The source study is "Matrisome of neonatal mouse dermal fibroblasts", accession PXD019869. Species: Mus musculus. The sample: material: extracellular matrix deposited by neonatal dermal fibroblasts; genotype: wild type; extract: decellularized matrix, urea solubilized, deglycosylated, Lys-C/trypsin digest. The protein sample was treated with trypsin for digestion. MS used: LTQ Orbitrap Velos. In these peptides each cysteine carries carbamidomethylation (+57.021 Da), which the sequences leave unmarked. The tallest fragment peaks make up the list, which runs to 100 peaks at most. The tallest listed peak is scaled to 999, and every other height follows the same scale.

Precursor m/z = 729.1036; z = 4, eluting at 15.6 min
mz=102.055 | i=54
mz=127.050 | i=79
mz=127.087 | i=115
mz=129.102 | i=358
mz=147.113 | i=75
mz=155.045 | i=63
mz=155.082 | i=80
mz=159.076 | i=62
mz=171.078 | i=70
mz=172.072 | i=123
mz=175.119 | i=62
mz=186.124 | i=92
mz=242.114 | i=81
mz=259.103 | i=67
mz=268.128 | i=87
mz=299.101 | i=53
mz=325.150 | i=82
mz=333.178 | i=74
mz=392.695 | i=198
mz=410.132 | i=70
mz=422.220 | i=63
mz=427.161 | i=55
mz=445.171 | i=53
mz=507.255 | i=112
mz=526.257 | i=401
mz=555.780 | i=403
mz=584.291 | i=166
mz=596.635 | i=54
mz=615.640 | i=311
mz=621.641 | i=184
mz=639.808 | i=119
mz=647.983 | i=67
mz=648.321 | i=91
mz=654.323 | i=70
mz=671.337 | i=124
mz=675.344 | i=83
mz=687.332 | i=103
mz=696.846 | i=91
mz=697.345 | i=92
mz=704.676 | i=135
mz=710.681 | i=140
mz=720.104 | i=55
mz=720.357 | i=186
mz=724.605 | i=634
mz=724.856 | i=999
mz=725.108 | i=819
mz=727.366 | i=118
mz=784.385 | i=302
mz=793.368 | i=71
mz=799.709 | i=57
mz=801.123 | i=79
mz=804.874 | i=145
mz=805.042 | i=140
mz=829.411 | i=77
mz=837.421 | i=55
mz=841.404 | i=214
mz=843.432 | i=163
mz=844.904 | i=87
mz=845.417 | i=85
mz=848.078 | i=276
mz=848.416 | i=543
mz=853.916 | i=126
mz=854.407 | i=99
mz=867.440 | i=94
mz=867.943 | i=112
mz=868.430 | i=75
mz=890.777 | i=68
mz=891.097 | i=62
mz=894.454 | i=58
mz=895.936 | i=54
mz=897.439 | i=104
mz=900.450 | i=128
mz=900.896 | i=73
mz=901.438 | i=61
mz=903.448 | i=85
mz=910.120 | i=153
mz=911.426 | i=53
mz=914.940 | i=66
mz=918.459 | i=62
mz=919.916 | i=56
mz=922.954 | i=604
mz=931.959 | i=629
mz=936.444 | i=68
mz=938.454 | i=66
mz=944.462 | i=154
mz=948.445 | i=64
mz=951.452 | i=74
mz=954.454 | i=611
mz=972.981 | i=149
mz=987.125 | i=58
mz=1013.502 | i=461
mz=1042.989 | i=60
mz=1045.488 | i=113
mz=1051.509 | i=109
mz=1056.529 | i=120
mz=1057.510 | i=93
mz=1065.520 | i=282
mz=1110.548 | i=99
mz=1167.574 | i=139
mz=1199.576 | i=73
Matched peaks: 147.113: y1 +K | 333.178: y3 +GE | 671.337: y7 | 784.385: y8 +P[+15.9949] | 392.695: y8^2 | 841.404: y9 +G | 954.454: y10 +P[+15.9949] | 1051.509: y11 +P | 895.936: y19^2 | 944.462: y20^2 +P | 972.981: y21^2 +G | 848.078: y27^3 | 890.777: y28^3 +K | 696.846: y30^4 +GG | 526.257: b6 | 868.430: b9 +RGE | 853.916: b18^2 | 903.448: b19^2 +V | 931.959: b20^2 +G | 621.641: b20^3 | 1065.520: b23^2 +PP[+15.9949]G | 710.681: b23^3 | 129.102: y1-18 | 936.444: y10-18 | 951.452: b10-18 | 844.904: b18-18^2 | 894.454: b19-18^2 | 922.954: b20-18^2 | 1056.529: b23-18^2 | 102.055: a1 | 159.076: a2 | 724.605: parent-18^4 | 724.856: parent-17^4 | 127.087: internal GP-28 | 155.082: internal GP | 171.078: internal P[+15.9949]G | 186.124: internal GK | 268.128: internal GPP[+15.9949] | 325.150: internal GPP[+15.9949]G | 725.108: parent-17^4 isotope | 848.416: y27^3 isotope
Call: EGGKGPRGETGPAGRP[+15.9949]GEVGPP[+15.9949]GP[+15.9949]P[+15.9949]GPAGEK [55%] or EGGKGPRGETGPAGRP[+15.9949]GEVGPP[+15.9949]GPP[+15.9949]GP[+15.9949]AGEK [15%]
These differ only in where the modification sits.